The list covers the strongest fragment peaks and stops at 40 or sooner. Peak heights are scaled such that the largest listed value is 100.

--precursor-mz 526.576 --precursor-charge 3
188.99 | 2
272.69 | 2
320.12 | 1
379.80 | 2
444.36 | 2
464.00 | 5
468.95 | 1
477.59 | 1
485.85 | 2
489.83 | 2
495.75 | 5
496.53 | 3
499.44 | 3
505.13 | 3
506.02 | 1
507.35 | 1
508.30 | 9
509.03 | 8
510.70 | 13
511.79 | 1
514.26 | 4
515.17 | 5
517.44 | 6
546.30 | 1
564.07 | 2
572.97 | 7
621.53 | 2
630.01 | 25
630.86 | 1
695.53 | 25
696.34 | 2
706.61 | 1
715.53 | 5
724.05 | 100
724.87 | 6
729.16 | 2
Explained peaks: 379.80 (y6(2+)), 444.36 (y7(2+)), 508.30 (y8(2+)), 572.97 (y9(2+)), 630.01 (y10(2+)), 695.53 (y11(2+)), 724.05 (y12(2+))
Candidate: MGMNEQEVDNVRR
Estimated confidence: 99%
PTMs: none | Elemental formula: C61H104N22O23S2 | Monoisotopic mass: 1576.7086 Da | Matched intensity: 65% | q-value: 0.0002

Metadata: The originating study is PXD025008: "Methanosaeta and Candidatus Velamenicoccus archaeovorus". Conditions of this sample: run type: fraction series; organism: Methanosaeta and Candidatus Velamenicoccus archaeovorus (enrichment culture); material: cells; medium: methanogenic medium with limonene as carbon source; extract: 10 000 S pellet (10kS cells); fraction: gel slice 02. Digestion of the proteins employed trypsin. Tandem mass spectra were obtained on LTQ Orbitrap Velos by means of CID fragmentation. Fragments were measured at unit resolution, so match them within 0.5 m/z.